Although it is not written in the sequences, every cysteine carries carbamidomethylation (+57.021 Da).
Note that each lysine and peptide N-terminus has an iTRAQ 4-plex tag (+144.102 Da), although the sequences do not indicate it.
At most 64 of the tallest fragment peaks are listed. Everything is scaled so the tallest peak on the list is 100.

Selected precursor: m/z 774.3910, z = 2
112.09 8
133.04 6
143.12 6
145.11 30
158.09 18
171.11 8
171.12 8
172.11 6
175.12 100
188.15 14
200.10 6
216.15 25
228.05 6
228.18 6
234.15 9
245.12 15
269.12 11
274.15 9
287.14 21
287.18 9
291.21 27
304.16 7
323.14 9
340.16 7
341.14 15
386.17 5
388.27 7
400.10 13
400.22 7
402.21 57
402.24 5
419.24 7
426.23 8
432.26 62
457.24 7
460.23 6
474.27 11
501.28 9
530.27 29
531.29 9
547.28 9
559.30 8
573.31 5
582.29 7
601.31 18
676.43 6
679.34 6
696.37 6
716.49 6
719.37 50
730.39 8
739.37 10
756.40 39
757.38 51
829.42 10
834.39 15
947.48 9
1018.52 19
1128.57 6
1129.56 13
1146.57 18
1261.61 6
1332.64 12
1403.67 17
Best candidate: AADQALDSTGGIER, 0.99
Modifications: only the fixed ones; Explained intensity: 58%; Backbone bonds with an ion: 11 of 13; Precursor neutral mass: 1546.767 Da; Residues the ladder does not order: S8-T9, G11-I12
Peak labels:
112.09 8 immonium R-NH3
133.04 6 unknown
143.12 6 int(GI-CO)
145.11 30 cleaved tag
158.09 18 y1-NH3
171.11 8 int(GI)
171.12 8 unknown
172.11 6 int(QA-CO)
175.12 100 y1
188.15 14 a1
200.10 6 int(QA)
216.15 25 b1
228.05 6 unknown
228.18 6 unknown
234.15 9 unknown
245.12 15 unknown
269.12 11 unknown
274.15 9 unknown
287.14 21 y2-NH3
287.18 9 b2
291.21 27 unknown
304.16 7 y2
323.14 9 unknown
340.16 7 unknown
341.14 15 unknown
386.17 5 int(ADQA)
388.27 7 unknown
400.10 13 unknown
400.22 7 y3-NH3
402.21 57 b3
402.24 5 unknown
419.24 7 unknown
426.23 8 unknown
432.26 62 unknown
457.24 7 y4-NH3
460.23 6 unknown
474.27 11 y4
501.28 9 unknown
530.27 29 b4
531.29 9 y5
547.28 9 unknown
559.30 8 unknown
573.31 5 a5
582.29 7 unknown
601.31 18 b5
676.43 6 unknown
679.34 6 unknown
696.37 6 unknown
716.49 6 unknown
719.37 50 y7
730.39 8 unknown
739.37 10 unknown
756.40 39 unknown
757.38 51 unknown
829.42 10 b7
834.39 15 y8
947.48 9 y9
1018.52 19 y10
1128.57 6 y11-H2O
1129.56 13 y11-NH3
1146.57 18 y11
1261.61 6 y12
1332.64 12 y13
1403.67 17 unknown

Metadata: The biological source of the sample is Mus musculus. The enzyme used for digestion was trypsin. The peptides were measured on Q Exactive.